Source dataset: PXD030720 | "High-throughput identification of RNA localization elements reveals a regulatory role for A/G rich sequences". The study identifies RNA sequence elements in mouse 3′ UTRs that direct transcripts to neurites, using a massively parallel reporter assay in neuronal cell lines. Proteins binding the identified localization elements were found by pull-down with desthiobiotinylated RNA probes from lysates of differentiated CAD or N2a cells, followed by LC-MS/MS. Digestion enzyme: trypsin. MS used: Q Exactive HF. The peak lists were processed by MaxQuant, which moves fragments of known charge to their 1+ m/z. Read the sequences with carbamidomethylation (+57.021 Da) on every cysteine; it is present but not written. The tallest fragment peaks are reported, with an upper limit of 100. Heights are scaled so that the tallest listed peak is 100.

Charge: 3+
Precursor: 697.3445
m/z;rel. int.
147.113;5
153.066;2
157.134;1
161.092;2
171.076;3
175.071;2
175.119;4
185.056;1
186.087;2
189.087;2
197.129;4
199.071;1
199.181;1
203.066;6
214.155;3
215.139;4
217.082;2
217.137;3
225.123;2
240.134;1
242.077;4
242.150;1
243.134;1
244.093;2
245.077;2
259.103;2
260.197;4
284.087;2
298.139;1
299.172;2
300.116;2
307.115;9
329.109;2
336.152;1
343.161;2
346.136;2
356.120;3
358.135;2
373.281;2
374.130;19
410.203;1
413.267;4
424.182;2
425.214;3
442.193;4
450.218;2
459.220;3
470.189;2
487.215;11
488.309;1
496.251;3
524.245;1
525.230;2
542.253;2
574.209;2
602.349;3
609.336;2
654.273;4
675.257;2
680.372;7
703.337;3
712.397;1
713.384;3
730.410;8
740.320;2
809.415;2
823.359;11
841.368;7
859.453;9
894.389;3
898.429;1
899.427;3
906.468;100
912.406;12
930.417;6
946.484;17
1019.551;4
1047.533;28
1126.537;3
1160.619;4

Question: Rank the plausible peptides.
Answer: QLGQDESTAITSEQNDILK (almost certain)

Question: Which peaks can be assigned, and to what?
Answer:
y1 +K	147.113
y2 +L	260.197
y3 +I	373.281
y4 +D	488.309
y5 +N	602.349
y6 +Q	730.410
y7 +E	859.453
y8 +S	946.484
y9 +T	1047.533
y10 +I	1160.619
b2 +QL	242.150
b3 +G	299.172
b5 +QD	542.253
b9	930.417
y6-H2O	712.397
y6-NH3	713.384
b2-NH3	225.123
b4-NH3	410.203
b5-H2O	524.245
b5-NH3	525.230
b6-NH3	654.273
b7-H2O	740.320
b8-H2O	841.368
b9-H2O	912.406
b11-H2O	1126.537
a2	214.155
internal NDI	343.161
internal QND	358.135

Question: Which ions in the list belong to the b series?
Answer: b2, b3, b5 and b9.